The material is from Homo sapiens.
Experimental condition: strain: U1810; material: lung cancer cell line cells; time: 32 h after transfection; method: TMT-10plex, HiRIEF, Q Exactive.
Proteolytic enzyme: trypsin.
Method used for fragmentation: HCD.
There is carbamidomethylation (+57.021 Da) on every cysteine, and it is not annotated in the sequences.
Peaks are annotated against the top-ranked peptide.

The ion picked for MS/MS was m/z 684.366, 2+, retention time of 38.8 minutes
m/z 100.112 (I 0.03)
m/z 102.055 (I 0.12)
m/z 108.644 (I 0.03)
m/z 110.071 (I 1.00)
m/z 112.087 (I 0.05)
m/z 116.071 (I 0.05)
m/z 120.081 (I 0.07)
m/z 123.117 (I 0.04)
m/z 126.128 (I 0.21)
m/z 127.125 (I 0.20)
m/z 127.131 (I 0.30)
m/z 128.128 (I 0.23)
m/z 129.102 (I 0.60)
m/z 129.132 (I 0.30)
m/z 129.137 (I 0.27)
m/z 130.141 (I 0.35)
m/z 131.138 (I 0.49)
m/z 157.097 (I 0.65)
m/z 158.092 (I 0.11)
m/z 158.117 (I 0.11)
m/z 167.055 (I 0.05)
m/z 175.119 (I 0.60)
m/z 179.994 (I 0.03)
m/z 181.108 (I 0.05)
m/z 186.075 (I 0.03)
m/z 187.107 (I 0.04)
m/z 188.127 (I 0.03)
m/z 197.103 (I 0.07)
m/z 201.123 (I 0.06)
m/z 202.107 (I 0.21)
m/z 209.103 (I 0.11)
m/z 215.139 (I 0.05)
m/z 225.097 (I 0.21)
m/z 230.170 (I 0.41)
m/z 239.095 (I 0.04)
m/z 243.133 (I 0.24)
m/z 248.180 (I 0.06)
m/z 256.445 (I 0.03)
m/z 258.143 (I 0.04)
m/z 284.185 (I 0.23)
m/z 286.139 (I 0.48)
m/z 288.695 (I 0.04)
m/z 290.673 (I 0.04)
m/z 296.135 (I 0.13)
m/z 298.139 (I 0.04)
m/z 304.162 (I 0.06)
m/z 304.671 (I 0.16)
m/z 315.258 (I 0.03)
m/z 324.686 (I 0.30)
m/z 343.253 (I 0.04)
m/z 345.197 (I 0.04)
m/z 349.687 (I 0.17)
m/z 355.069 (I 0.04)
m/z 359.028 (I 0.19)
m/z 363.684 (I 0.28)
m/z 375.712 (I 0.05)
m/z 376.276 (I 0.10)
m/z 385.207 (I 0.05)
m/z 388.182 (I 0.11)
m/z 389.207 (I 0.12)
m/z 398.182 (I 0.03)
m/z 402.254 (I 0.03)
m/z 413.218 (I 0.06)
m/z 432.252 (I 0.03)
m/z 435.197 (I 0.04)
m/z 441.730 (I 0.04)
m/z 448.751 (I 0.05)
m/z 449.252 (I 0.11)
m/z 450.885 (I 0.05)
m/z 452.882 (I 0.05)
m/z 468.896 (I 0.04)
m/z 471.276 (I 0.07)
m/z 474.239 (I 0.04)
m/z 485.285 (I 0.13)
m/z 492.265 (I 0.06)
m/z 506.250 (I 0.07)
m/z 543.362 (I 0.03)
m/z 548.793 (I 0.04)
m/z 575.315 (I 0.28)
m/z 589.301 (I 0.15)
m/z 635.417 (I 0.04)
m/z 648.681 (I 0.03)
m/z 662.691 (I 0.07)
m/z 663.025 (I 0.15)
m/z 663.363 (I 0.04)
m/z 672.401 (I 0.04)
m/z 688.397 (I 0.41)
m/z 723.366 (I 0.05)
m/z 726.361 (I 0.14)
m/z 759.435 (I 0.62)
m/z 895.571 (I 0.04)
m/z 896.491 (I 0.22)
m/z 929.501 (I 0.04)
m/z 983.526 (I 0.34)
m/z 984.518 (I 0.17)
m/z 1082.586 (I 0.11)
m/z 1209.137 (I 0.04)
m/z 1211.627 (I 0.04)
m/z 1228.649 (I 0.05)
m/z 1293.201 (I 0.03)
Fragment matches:
- 175.119: y1 +R
- 304.162: y2 +E
- 575.315: y5 +GLT
- 688.397: y6 +L
- 759.435: y7 +A
- 896.491: y8 +H
- 448.751: y8++
- 983.526: y9 +S
- 492.265: y9++
- 1082.586: y10 +V
- 1211.627: y11 +E
- 157.097: b1 +(carb)-I
- 286.139: b2 +E
- 385.207: b3 +V
- 158.092: y1-NH3
- 388.182: y3-NH3
- 129.102: a1
- 258.143: a2
- 181.108: HA-CO internal
- 187.107: VS internal
- 197.103: SH-CO internal
- 209.103: HA internal
- 215.139: LT internal
- 225.097: SH internal
- 296.135: SHA internal
- 102.055: Imm-E
- 110.071: Imm-H
- 112.087: Imm-R-NH3
Proposed sequence: (carb)-IEVSHALGLTER
ID confidence: 99%
Lower-ranked matches: -
Modifications: carbamylation on the N-terminus
Molecular formula: C58H98N18O20
Calculated mass: 1366.7205 Da
Matched intensity: 46%
Bond coverage: 9 of 11
Residues whose order the peaks leave open: G8-T10